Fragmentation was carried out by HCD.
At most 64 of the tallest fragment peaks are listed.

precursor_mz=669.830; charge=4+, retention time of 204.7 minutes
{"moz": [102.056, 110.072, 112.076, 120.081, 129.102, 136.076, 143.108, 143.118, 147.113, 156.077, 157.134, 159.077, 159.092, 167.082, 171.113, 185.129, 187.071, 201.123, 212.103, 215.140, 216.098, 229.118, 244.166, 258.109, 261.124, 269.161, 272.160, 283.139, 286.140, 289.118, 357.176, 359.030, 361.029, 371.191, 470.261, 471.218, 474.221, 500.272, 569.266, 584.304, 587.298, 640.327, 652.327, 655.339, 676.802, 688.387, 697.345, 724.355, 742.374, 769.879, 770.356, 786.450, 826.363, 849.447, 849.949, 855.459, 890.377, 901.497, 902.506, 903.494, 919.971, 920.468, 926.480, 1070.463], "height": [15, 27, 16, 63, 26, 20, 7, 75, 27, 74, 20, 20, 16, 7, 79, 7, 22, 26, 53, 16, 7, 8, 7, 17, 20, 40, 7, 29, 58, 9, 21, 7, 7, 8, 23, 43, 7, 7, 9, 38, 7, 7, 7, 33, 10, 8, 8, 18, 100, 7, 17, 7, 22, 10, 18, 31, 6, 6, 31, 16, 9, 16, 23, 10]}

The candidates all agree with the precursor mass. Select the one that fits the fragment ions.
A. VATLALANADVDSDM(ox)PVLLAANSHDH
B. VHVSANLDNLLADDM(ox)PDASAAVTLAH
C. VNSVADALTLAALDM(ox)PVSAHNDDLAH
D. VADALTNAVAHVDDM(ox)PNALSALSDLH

VADALTNAVAHVDDM(ox)PNALSALSDLH, listed as D. For the b and y ions, the match counts are 4 for A, 1 for B, 1 for C and 12 for D.

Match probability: 99%
Fragment matches:
742.37 → y7
171.11 → b2
143.12 → a2
156.08 → y1
286.14 → b3
212.10 → internal PN
471.22 → y4
269.16 → y2
584.30 → y5
655.34 → y6
855.46 → b9
283.14 → internal PNA
110.07 → immonium H
201.12 → internal LS
470.26 → b5
187.07 → internal AD
357.18 → b4
157.13 → internal AL-CO
159.08 → internal SA
258.11 → internal ADA
770.36 → b15++
215.14 → internal LT
229.12 → internal DL
371.19 → internal ADAL
185.13 → internal AL
216.10 → internal TN
272.16 → internal ALS